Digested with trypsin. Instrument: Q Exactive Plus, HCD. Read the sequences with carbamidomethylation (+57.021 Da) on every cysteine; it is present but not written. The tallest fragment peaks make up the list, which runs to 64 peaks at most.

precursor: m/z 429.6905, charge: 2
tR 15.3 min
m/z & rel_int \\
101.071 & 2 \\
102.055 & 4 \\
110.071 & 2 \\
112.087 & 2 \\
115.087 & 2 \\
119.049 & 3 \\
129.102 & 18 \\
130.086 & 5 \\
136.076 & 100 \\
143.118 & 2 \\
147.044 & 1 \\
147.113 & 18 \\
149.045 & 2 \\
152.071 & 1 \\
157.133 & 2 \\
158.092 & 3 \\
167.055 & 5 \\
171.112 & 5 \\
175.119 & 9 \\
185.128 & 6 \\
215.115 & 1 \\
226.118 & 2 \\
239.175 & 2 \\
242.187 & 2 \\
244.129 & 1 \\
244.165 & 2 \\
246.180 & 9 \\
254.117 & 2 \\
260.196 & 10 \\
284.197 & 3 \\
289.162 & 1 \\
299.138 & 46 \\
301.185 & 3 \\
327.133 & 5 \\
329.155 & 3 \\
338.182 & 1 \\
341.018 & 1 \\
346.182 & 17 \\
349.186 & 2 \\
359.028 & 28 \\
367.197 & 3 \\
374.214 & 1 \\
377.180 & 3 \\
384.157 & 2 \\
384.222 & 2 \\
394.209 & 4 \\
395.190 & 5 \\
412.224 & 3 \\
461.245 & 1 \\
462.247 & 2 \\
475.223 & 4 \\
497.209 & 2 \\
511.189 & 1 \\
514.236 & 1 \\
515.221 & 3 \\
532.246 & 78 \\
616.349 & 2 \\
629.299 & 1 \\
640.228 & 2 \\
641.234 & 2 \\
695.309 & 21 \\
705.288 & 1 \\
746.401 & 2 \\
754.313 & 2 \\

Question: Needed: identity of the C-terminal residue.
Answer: Residue: arginine (R).

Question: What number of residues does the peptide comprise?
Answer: Residue count: 8.

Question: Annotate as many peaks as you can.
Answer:
102.06: E immonium
112.09: R-NH3 immonium
136.08: Y immonium
158.09: y1-NH3+
175.12: y1+
215.12: y2-NH3+
289.16: y3+
299.14: a2+
327.13: b2+
329.16: y4-NH3+
346.18: y4+
384.16: b3+
475.22: y5+
514.24: y6-H2O+
515.22: y6-NH3+
532.25: y6+
695.31: y7+

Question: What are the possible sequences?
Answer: {"YYGEGGGR": "almost certain"}

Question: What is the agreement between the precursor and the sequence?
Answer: The theoretical m/z is 429.6907, which gives an error of -0.4 ppm.

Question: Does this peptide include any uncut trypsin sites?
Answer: Zero missed sites.

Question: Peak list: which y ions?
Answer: y1, y3, y4, y5, y6 and y7.